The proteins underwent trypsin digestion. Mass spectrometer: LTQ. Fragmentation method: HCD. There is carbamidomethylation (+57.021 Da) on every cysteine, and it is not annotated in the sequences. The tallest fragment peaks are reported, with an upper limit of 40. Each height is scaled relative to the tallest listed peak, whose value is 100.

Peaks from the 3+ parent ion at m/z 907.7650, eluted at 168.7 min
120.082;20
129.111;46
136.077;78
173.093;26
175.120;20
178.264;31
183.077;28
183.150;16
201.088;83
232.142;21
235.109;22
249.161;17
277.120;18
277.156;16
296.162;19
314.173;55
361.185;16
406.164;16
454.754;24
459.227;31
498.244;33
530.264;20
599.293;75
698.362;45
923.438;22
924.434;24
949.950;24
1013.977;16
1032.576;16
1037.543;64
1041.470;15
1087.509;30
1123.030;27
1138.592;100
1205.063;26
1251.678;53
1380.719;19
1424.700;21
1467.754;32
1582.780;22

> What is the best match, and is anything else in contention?
EALYAFEEWDSELTEPIVTHEGR [near certain, 99%]

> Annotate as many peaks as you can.
1138.592 -> y10; 201.088 -> b2; 136.077 -> Y immonium; 599.293 -> y5; 1037.543 -> y9; 314.173 -> b3; 1251.678 -> y11; 698.362 -> y6; 498.244 -> y4; 1467.754 -> y13; 459.227 -> b4-H2O; 1087.509 -> y18(2+); 183.077 -> b2-H2O; 1123.030 -> y19(2+); 173.093 -> a2; 454.754 -> y8(2+); 1582.780 -> y14; 235.109 -> YA internal; 232.142 -> y2; 120.082 -> F immonium; 530.264 -> b5-H2O; 175.120 -> y1; 296.162 -> b3-H2O; 1380.719 -> y12; 277.120 -> FE internal; 249.161 -> LY-CO internal; 277.156 -> LY internal; 1013.977 -> y17(2+); 361.185 -> y3; 406.164 -> FEE internal

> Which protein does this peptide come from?
Hypothetical conserved protein (RHE_CH02912, Q2K656), residues 23 to 45.

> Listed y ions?
y1, y2, y3, y4, y5, y6, y8, y9, y10, y11, y12, y13, y14, y17, y18 and y19.

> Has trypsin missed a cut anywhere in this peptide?
Missed sites: 0.

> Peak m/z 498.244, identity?
The peak at m/z 498.244 comes from y4, that is, the last 4 residues (HEGR), charge 1+.